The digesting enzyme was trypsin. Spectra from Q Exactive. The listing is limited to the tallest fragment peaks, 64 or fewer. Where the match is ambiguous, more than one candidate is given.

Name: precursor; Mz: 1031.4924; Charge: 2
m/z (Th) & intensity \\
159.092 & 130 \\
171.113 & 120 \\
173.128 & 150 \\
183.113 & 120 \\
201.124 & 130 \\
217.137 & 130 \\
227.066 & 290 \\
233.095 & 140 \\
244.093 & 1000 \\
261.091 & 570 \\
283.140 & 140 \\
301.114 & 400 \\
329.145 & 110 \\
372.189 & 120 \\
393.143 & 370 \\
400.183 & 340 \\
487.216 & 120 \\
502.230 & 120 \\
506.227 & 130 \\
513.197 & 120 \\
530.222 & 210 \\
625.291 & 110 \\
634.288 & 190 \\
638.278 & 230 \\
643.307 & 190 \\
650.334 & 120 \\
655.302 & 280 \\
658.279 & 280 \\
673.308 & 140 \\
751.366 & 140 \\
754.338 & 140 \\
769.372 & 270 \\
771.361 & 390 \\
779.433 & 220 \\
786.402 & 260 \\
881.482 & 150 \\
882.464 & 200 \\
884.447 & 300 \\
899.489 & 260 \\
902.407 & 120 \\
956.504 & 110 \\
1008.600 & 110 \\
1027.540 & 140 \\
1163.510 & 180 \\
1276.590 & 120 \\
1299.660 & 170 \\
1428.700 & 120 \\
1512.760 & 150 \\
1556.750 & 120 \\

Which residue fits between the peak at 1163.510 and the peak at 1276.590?
That is a gap of 113.080, so it matches leucine or isoleucine (L/I) (residue mass 113.084).

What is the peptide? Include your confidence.
NEGVSSVLLGASNAEQLMEN
Est. probability: 0.99

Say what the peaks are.
- 393.143: y3
- 506.227: y4
- 634.288: y5
- 1163.510: y11
- 1276.590: y12
- 244.093: b2
- 301.114: b3
- 400.183: b4
- 487.216: b5
- 673.308: b7
- 786.402: b8
- 899.489: b9
- 956.504: b10
- 1027.540: b11
- 1299.660: b14
- 1428.700: b15
- 1556.750: b16
- 227.066: b2-NH3
- 655.302: b7-H2O
- 769.372: b8-NH3
- 881.482: b9-H2O
- 882.464: b9-NH3
- 372.189: a4
- 171.113: internal LG
- 233.095: internal ME-CO
- 261.091: internal ME
- 329.145: internal AEQ
- 502.230: internal EQLM

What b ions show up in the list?
b2, b3, b4, b5, b7, b8, b9, b10, b11, b14, b15 and b16.

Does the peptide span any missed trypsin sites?
Zero.

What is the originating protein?
Voltage-gated potassium channel subunit beta-2 (Kcnab2, P62482), residues 314 to 333.